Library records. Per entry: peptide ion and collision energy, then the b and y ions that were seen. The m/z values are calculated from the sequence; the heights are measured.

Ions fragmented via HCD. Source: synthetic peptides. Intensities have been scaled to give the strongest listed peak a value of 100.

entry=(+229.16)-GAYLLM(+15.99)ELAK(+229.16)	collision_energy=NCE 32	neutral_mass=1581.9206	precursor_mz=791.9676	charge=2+
mass & Rel. Int. & label \\
287.19 & 21 & b1 \\
358.23 & 51 & b2 \\
376.28 & 81 & y1 \\
447.31 & 60 & y2 \\
521.29 & 76 & b3 \\
560.40 & 52 & y3 \\
634.38 & 100 & b4 \\
689.44 & 46 & y4 \\
747.46 & 86 & b5 \\
836.47 & 25 & y5 \\
894.50 & 14 & b6 \\
949.56 & 21 & y6 \\
1023.54 & 20 & b7 \\
1062.64 & 13 & y7 \\
1136.62 & 18 & b8 \\
1207.66 & 15 & b9 \\
1225.71 & 13 & y8 \\
1296.74 & 3 & y9 \\

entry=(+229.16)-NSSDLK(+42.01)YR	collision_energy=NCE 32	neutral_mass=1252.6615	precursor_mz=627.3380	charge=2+
mass & Rel. Int. & label \\
175.12 & 51 & y1 \\
338.18 & 6 & y2 \\
344.21 & 21 & b1 \\
431.25 & 6 & b2 \\
508.29 & 7 & y3 \\
518.28 & 5 & b3 \\
621.37 & 70 & y4 \\
633.30 & 100 & b4 \\
746.39 & 16 & b5 \\
823.43 & 4 & y6 \\
910.46 & 8 & y7 \\
916.49 & 20 & b6 \\
1079.56 & 6 & b7 \\

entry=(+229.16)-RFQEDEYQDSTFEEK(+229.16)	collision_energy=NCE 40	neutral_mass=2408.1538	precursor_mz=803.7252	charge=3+
mass & Rel. Int. & label \\
376.28 & 82 & y1 \\
386.27 & 12 & b1 \\
395.72 & 6 & b4(2+) \\
453.24 & 100 & b5(2+) \\
505.32 & 43 & y2 \\
517.76 & 38 & b6(2+) \\
533.34 & 6 & b2 \\
599.29 & 8 & b7(2+) \\
634.36 & 36 & y3 \\
661.40 & 5 & b3 \\
663.32 & 11 & b8(2+) \\
720.83 & 33 & b9(2+) \\
781.43 & 31 & y4 \\
882.48 & 12 & y5 \\
905.47 & 41 & b5 \\
969.51 & 11 & y6 \\
1034.51 & 24 & b6 \\
1084.54 & 12 & y7 \\
1197.57 & 7 & b7 \\

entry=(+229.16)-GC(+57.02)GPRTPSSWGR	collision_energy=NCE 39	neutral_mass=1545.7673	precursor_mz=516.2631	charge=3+
mass & Rel. Int. & label \\
175.12 & 60 & y1 \\
232.14 & 9 & y2 \\
287.19 & 5 & b1 \\
345.17 & 26 & y6(2+) \\
379.20 & 46 & b5(2+) \\
395.70 & 3 & y7(2+) \\
418.22 & 10 & y3 \\
429.73 & 13 & b6(2+) \\
447.22 & 24 & b2 \\
504.24 & 68 & b3 \\
505.25 & 31 & y4 \\
521.77 & 18 & b8(2+) \\
522.27 & 15 & y9(2+) \\
550.78 & 12 & y10(2+) \\
565.28 & 55 & b9(2+) \\
592.28 & 28 & y5 \\
601.30 & 5 & b4 \\
630.80 & 6 & y11(2+) \\
658.32 & 21 & b10(2+) \\
686.84 & 42 & b11(2+) \\
689.34 & 100 & y6 \\
790.38 & 23 & y7 \\
1129.56 & 4 & b9 \\

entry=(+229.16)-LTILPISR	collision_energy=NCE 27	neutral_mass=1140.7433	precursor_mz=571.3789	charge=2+
mass & Rel. Int. & label \\
175.12 & 38 & y1 \\
262.15 & 3 & y2 \\
343.25 & 100 & b1 \\
444.30 & 9 & b2 \\
472.29 & 10 & y4 \\
585.37 & 7 & y5 \\
670.47 & 25 & b4 \\
698.46 & 4 & y6 \\
767.52 & 2 & b5 \\
799.50 & 25 & y7 \\
880.61 & 8 & b6 \\
967.64 & 6 & b7 \\

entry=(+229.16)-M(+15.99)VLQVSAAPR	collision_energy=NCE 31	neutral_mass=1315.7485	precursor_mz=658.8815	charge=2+
mass & Rel. Int. & label \\
175.12 & 25 & y1 \\
272.17 & 30 & y2 \\
343.21 & 8 & y3 \\
377.21 & 29 & b1 \\
414.25 & 10 & y4 \\
476.27 & 17 & b2 \\
501.28 & 27 & y5 \\
589.36 & 22 & b3 \\
600.35 & 31 & y6 \\
717.42 & 31 & b4 \\
728.40 & 49 & y7 \\
816.49 & 17 & b5 \\
841.49 & 87 & y8 \\
903.52 & 13 & b6 \\
940.56 & 100 & y9 \\
974.55 & 17 & b7 \\
1045.59 & 40 & b8 \\